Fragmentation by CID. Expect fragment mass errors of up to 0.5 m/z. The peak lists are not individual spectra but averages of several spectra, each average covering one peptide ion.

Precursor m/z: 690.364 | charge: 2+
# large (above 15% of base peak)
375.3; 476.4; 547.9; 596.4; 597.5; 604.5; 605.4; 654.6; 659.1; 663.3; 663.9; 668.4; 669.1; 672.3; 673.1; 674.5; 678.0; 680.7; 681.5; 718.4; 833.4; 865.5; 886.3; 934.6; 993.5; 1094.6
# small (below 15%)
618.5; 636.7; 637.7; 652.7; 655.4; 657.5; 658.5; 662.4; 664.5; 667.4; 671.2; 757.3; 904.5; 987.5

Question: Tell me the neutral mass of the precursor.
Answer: A neutral mass of 1378.713 Da follows from (m/z − 1.00728) × 2.

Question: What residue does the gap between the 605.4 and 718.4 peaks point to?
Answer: For a gap of 113.0, the match is leucine or isoleucine (L/I), with residue mass 113.1.

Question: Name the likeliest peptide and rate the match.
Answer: ATITQM(ox)IETSIR, probability 99%

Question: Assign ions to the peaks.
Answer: [(375.3, "y3"), (476.4, "y4"), (547.9, "y9²⁺"), (604.5, "y10²⁺"), (605.4, "y5"), (662.4, "b6"), (681.5, "p-H2O²⁺"), (718.4, "y6"), (865.5, "y7"), (904.5, "b8"), (987.5, "b9-H2O"), (993.5, "y8"), (1094.6, "y9")]

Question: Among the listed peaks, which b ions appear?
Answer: b6 and b8.

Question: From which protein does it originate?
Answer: Uncharacterized protein C21C3.14c (SPBC21C3.14c, Q9P7L0), residues 211 to 222.

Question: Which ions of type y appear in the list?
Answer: y3, y4, y5, y6, y7, y8, y9 and y10.